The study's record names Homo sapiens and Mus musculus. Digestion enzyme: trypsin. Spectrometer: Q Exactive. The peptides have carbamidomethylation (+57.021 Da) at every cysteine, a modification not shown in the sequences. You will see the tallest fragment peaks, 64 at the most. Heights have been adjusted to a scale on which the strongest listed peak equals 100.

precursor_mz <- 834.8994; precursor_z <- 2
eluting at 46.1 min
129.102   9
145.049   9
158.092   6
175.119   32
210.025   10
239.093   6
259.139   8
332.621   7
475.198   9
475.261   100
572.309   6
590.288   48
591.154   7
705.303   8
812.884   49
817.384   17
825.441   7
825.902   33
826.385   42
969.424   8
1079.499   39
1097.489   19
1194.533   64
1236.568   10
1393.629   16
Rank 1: TTNVRQTYDDGAATR - 0.99
PTMs: none
Explained intensity: 76%
Order taken from the database: T1-R5, T7-D9, G11-A13
Explained peaks:
* 158.09 = y1-NH3
* 175.12 = y1
* 259.14 = y2-NH3
* 475.26 = y5
* 572.31 = b5
* 590.29 = y6
* 825.90 = parent-H2O++
* 826.39 = parent-NH3++
* 969.42 = y9
* 1079.50 = b9
* 1097.49 = y10
* 1194.53 = b10
* 1236.57 = y11-NH3
* 1393.63 = b13